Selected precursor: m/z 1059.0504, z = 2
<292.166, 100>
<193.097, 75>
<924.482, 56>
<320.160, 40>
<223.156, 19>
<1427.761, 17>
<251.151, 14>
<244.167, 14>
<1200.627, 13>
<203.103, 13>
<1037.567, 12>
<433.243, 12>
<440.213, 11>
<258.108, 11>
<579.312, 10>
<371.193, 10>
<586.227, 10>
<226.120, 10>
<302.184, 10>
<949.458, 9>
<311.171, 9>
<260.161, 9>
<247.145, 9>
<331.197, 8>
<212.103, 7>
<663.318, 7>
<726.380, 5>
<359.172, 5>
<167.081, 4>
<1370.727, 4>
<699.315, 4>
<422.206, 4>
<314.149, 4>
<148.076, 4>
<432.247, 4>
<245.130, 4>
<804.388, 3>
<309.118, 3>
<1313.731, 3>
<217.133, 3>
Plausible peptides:
- [Carbamidomethyl]-YVIEQGGLYLPTFFTSPK 75%
Neutral mass: 2116.086 Da
Peak identities: y2 244.167, y3 331.197, y4 432.247, y5 579.312, y6 726.380, y8 924.482, y9 1037.567, y10 1200.627, y12 1370.727, y13 1427.761, b2 320.160, b3 433.243, b7 804.388, a1 193.097, a2 292.166, int EQ 258.108, int IEQ 371.193

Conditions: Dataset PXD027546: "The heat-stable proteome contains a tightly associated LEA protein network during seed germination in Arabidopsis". In terms of species, the sample is from Arabidopsis thaliana. The study follows Arabidopsis seed germination over 72 hours, from dry seed through 24, 36, 48, 60 and 72 hours after imbibition. It focuses on the heat-stable proteome, including late embryogenesis abundant proteins, alongside primary metabolites. Three biological replicates per time point were used for proteomics. The sample: strain: Col-0; genotype: wild type; extract: heat-stable protein fraction. The protease used was trypsin. Mass spectrometer: Q Exactive HF. Fragmentation method: HCD.